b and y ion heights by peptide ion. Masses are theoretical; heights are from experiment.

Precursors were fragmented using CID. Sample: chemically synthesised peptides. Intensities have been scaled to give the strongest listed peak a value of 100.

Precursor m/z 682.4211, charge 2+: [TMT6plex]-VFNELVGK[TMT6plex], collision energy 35
<peaks>
329.239: 43 b_1
376.276: 39 y_1
433.297: 90 y_2
476.307: 28 b_2
518.305: 2 y_7++
532.366: 60 y_3
590.350: 25 b_3
645.450: 71 y_4
719.393: 69 b_4
774.492: 24 y_5
832.477: 59 b_5
888.535: 40 y_6
931.545: 68 b_6
988.567: 24 b_7
1035.604: 100 y_7
</peaks>

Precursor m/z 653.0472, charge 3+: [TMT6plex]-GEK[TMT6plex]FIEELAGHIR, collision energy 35
<peaks>
287.192: 4 b_1
288.203: 7 y_2
387.250: 15 b_3++
398.227: 1 y_7++
416.234: 16 b_2
425.262: 11 y_3
460.784: 38 b_4++
482.283: 36 y_4
517.326: 38 b_5++
519.291: 5 y_9++
553.320: 31 y_5
581.847: 100 b_6++
592.825: 11 y_10++
646.369: 70 b_7++
666.405: 32 y_6
702.911: 50 b_8++
738.429: 54 b_9++
766.940: 66 b_10++
771.454: 34 y_11++
773.492: 4 b_3
795.447: 28 y_7
835.975: 47 y_12++
892.011: 66 b_12++
920.561: 4 b_4
924.490: 32 y_8
1033.645: 4 b_5
1037.574: 12 y_9
1162.687: 3 b_6
1184.642: 4 y_10
1291.730: 1 b_7
1475.851: 3 b_9
1532.872: 5 b_10
</peaks>

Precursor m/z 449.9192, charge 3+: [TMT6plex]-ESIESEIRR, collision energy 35
<peaks>
175.119: 26 y_1
222.656: 47 y_3++
287.177: 2 y_4++
331.220: 100 y_2
359.213: 8 b_1
395.214: 9 y_6++
446.245: 3 b_2
495.272: 6 y_8++
559.329: 52 b_3
573.347: 13 y_4
587.319: 36 b_8++
660.379: 8 y_5
688.371: 43 b_4
775.404: 4 b_5
904.446: 16 b_6
1017.530: 2 b_7
</peaks>

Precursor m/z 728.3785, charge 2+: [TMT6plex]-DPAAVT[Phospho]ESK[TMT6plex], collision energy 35
<peaks>
345.197: 100 b_1
376.276: 20 y_1
442.250: 3 b_2
463.308: 32 y_2
472.239: 2 y_6++
507.757: 5 y_7++
513.287: 11 b_3
556.284: 14 y_8++
584.324: 21 b_4
592.350: 63 y_3
683.393: 36 b_5
773.364: 11 y_4
864.407: 2 b_6
872.433: 7 y_5
943.470: 7 y_6
993.449: 6 b_7
1014.507: 26 y_7
1080.481: 3 b_8
1111.560: 76 y_8
</peaks>

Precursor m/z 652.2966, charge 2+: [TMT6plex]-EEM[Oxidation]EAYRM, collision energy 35
<peaks>
306.159: 2 y_2
359.213: 9 b_1
469.223: 6 y_3
488.255: 22 b_2
540.260: 44 y_4
577.771: 100 b_7++
635.291: 6 b_3
669.302: 5 y_5
764.333: 27 b_4
816.338: 11 y_6
835.370: 19 b_5
945.380: 8 y_7
998.434: 10 b_6
1154.535: 3 b_7
</peaks>